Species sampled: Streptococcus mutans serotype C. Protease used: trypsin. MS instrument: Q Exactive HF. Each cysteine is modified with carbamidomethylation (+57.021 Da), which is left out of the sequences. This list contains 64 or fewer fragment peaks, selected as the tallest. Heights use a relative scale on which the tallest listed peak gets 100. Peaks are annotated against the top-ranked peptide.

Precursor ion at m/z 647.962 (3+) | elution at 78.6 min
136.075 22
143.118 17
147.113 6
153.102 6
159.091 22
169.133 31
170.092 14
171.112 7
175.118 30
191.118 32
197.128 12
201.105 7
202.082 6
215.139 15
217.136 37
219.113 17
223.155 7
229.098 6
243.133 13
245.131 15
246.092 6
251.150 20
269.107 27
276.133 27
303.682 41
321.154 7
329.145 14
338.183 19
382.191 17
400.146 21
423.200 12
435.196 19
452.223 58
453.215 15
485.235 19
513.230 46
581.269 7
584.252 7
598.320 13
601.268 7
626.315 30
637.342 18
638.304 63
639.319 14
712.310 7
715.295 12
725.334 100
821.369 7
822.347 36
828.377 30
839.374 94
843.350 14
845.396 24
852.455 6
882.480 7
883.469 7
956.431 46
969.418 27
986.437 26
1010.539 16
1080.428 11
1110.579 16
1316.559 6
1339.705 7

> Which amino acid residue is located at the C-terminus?
Arginine (R)

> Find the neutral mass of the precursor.
Using (m/z − 1.00728) × 3, the mass is 1940.864 Da.

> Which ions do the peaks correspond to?
| m/z | ion |
|---|---|
| 175.118 | y1 |
| 338.183 | y2 |
| 452.223 | y3 |
| 638.304 | y4 |
| 725.334 | y5 |
| 839.374 | y6 |
| 986.437 | y7 |
| 1316.559 | y10 |
| 245.131 | b2 |
| 513.230 | b4 |
| 626.315 | b5 |
| 828.377 | b7 |
| 956.431 | b8 |
| 321.154 | y2-17 |
| 435.196 | y3-17 |
| 821.369 | y6-18 |
| 822.347 | y6-17 |
| 969.418 | y7-17 |
| 217.136 | a2 |
| 485.235 | a4 |
| 598.320 | a5 |
| 202.082 | int(NS) |
| 223.155 | int(HL-28) |
| 251.150 | int(HL) |
| 269.107 | int(MH) |
| 276.133 | int(QF) |
| 382.191 | int(MHL) |
| 400.146 | int(MMH) |
| 136.075 | Imm-Y |
| 159.091 | Imm-W |

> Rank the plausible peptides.
IMMHLSDQFNSWNYR
Reliability: 0.99

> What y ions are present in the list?
y1, y2, y3, y4, y5, y6, y7 and y10.

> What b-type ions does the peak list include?
b2, b4, b5, b7 and b8.